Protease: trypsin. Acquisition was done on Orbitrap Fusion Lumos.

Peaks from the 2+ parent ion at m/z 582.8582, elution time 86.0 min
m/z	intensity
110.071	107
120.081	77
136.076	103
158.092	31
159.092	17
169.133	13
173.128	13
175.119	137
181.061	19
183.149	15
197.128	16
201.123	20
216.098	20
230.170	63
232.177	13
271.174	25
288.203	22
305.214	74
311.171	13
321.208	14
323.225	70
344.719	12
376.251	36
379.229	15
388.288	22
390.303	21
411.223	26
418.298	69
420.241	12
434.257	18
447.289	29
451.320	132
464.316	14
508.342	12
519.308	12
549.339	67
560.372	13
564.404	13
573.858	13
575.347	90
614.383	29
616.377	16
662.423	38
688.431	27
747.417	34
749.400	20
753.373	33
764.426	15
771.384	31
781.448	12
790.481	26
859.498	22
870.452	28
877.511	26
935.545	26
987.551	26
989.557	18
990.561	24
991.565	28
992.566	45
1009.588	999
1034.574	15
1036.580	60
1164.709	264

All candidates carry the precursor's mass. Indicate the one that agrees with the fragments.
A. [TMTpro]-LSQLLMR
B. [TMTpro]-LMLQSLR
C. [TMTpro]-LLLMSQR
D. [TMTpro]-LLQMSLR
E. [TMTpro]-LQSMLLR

Choice B ([TMTpro]-LMLQSLR). In terms of matched b and y ions, the counts are 3 for A, 9 for B, 3 for C, 6 for D and 6 for E.

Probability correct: 0.99
Explained peaks: y1-NH3 158.092, y1 175.119, y2-NH3 271.174, y2 288.203, intact tag 305.214, a1 390.303, b1 418.298, b2 549.339, prec-H2O^2+ 573.858, y5 616.377, b3 662.423, y6 747.417, b4 790.481, b5-H2O 859.498, b5 877.511, prec 1164.709